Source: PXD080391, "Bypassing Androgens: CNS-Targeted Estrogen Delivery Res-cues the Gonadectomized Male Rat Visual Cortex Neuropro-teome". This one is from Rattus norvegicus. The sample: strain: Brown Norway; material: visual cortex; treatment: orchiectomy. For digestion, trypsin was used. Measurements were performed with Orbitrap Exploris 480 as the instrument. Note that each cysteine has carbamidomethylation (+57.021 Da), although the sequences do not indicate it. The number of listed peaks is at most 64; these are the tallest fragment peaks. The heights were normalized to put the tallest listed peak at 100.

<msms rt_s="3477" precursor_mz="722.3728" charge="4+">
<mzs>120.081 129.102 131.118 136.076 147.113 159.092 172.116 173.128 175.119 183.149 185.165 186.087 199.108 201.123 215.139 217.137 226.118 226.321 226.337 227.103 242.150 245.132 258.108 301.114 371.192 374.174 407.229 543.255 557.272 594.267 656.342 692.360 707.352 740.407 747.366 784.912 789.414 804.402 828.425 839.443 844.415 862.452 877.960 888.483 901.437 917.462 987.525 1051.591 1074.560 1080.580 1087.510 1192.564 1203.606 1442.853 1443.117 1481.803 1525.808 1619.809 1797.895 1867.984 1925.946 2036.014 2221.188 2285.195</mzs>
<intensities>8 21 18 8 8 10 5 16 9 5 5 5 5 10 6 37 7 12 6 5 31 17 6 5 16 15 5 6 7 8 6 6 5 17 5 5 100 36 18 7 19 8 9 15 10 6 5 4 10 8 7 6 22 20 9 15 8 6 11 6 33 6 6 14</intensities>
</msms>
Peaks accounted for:
mz,ion
175.12,y(1)
186.09,internal GGA
217.14,a(2)
245.13,b(2)
371.19,y(11)^3+
374.17,b(3)
594.27,y(6)
707.35,y(7)
740.41,y(8)-CH4SO
804.40,y(8)
1619.81,y(17)
1867.98,y(20)-CH4SO
2221.19,y(23)-CH4SO
2285.20,y(23)
Ranking:
1. MLEIDPQKVNVHGGAVSLGHPIGM(+15.99)SGAR (0.90)
PTMs: oxidation on M24
Error: -0.7 ppm
Explained intensity: 25%
Bond coverage: 9 of 27
Protein's organism: Rattus norvegicus
Stretches of unproven order: M1-L2, I4-D5, P6-V11, H12-S17, L18-H20, G23-A27
Another precursor seems to contribute: LQQASRPAIDWGPSLEENR (3+), giving b(2) 242.15, y(6) 747.37, y(7) 844.42, y(8) 901.44, b(10) 1080.58, y(9) 1087.51, y(16) 1797.90, y(17) 1925.95